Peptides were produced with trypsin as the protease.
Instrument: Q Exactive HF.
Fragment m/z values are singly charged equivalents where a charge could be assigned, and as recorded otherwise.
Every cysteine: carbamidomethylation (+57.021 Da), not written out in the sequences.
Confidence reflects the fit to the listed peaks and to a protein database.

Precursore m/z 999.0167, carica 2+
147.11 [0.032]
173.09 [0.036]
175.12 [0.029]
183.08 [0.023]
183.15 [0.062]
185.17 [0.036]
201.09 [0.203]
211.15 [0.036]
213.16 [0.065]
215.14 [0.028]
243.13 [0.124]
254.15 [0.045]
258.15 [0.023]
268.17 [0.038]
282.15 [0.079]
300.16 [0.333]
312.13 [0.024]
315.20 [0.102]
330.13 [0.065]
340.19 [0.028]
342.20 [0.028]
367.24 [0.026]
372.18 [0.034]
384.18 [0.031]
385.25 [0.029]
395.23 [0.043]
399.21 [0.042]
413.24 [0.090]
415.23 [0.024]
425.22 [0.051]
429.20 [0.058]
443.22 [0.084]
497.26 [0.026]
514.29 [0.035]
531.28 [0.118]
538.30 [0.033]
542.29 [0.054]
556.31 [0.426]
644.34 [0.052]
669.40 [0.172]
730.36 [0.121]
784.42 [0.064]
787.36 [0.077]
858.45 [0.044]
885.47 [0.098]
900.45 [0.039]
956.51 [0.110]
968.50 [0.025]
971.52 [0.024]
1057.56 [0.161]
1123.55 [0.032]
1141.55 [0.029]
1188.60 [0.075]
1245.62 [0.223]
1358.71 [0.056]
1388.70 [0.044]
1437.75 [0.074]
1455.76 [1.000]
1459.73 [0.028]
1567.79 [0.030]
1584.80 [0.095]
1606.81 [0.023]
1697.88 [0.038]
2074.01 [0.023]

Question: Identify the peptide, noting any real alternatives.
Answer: EAVLEPLGMTATDLPGSPAK
Estimated probability: 99%

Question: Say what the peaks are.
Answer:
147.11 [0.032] y1
173.09 [0.036] a2
175.12 [0.029] n/a
183.08 [0.023] b2-H2O
183.15 [0.062] internal PL-CO
185.17 [0.036] internal VL-CO
201.09 [0.203] b2
211.15 [0.036] internal PL
213.16 [0.065] internal VL
215.14 [0.028] internal LE-CO
243.13 [0.124] internal LE
254.15 [0.045] n/a
258.15 [0.023] n/a
268.17 [0.038] internal PLG
282.15 [0.079] b3-H2O
300.16 [0.333] b3
312.13 [0.024] n/a
315.20 [0.102] y3
330.13 [0.065] n/a
340.19 [0.028] internal LEP
342.20 [0.028] internal VLE
367.24 [0.026] n/a
372.18 [0.034] n/a
384.18 [0.031] n/a
385.25 [0.029] a4
395.23 [0.043] b4-H2O
399.21 [0.042] internal PLGM
413.24 [0.090] b4
415.23 [0.024] n/a
425.22 [0.051] n/a
429.20 [0.058] n/a
443.22 [0.084] n/a
497.26 [0.026] n/a
514.29 [0.035] a5
531.28 [0.118] n/a
538.30 [0.033] y6-H2O
542.29 [0.054] b5
556.31 [0.426] y6
644.34 [0.052] n/a
669.40 [0.172] y7
730.36 [0.121] n/a
784.42 [0.064] y8
787.36 [0.077] n/a
858.45 [0.044] n/a
885.47 [0.098] y9
900.45 [0.039] n/a
956.51 [0.110] y10
968.50 [0.025] n/a
971.52 [0.024] n/a
1057.56 [0.161] y11
1123.55 [0.032] n/a
1141.55 [0.029] n/a
1188.60 [0.075] y12
1245.62 [0.223] y13
1358.71 [0.056] y14
1388.70 [0.044] n/a
1437.75 [0.074] y15-H2O
1455.76 [1.000] y15
1459.73 [0.028] n/a
1567.79 [0.030] n/a
1584.80 [0.095] y16
1606.81 [0.023] n/a
1697.88 [0.038] y17
2074.01 [0.023] n/a

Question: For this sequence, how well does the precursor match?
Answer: Calc. m/z 999.0166, error +0.1 ppm.

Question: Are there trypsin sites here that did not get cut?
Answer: Zero.

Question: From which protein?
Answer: Penicillin-binding protein 4 (pbpE1, A0ABY3Z6U0), residues 128 to 147.

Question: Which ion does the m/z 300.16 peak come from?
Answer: Ion: b3. m/z: 300.16. Corresponds to the first 3 residues (EAV), charge 1+.